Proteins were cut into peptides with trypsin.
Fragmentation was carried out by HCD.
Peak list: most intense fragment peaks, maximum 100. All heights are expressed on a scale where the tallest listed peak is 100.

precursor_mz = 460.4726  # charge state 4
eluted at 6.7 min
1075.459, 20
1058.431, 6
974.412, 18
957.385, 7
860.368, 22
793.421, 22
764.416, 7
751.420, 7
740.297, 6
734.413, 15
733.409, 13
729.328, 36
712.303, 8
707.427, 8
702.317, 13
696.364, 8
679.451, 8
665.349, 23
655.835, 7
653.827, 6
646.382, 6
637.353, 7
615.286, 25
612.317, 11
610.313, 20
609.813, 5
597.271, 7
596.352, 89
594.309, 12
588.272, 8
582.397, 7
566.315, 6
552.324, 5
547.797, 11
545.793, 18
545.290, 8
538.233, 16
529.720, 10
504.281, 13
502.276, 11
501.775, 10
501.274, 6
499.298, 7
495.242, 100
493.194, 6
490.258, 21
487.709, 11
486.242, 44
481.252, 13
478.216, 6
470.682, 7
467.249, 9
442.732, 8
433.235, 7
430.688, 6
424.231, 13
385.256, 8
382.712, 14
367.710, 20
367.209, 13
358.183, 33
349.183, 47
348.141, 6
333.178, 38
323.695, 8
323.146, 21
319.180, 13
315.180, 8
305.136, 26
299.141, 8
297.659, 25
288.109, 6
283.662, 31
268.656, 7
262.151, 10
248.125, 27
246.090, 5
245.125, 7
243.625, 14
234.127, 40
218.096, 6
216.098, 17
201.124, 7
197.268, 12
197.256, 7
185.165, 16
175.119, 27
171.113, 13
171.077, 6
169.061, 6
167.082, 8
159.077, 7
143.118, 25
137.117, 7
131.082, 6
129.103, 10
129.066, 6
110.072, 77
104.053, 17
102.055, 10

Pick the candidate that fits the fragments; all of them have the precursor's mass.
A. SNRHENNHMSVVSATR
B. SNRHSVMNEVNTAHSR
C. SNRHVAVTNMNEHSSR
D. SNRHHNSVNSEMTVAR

C - SNRHVAVTNMNEHSSR.

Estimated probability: 99%
Assignments:
* 102.055 = E immonium
* 104.053 = M immonium
* 110.072 = H immonium
* 143.118 = int. VA-CO
* 171.113 = int. VA
* 175.119 = y1
* 201.124 = int. VT
* 216.098 = int. TN
* 218.096 = int. NM-CO
* 243.625 = y4 2+
* 245.125 = y2-NH3
* 246.090 = int. NM
* 248.125 = b4 2+
* 262.151 = y2
* 297.659 = b5 2+
* 299.141 = y5-H2O 2+
* 333.178 = b6 2+
* 349.183 = y3
* 358.183 = b3
* 382.712 = b7 2+
* 424.231 = b8-H2O 2+
* 430.688 = y7 2+
* 433.235 = b8 2+
* 467.249 = a4
* 478.216 = b4-NH3
* 481.252 = b9-H2O 2+
* 486.242 = y4
* 487.709 = y8 2+
* 490.258 = b9 2+
* 495.242 = b4
* 529.720 = y9-NH3 2+
* 538.233 = y9 2+
* 566.315 = a5
* 594.309 = b5
* 597.271 = y5-H2O
* 615.286 = y5
* 637.353 = a6
* 665.349 = b6
* 712.303 = y6-NH3
* 729.328 = y6
* 764.416 = b7
* 860.368 = y7
* 957.385 = y8-NH3
* 974.412 = y8
* 1058.431 = y9-NH3
* 1075.459 = y9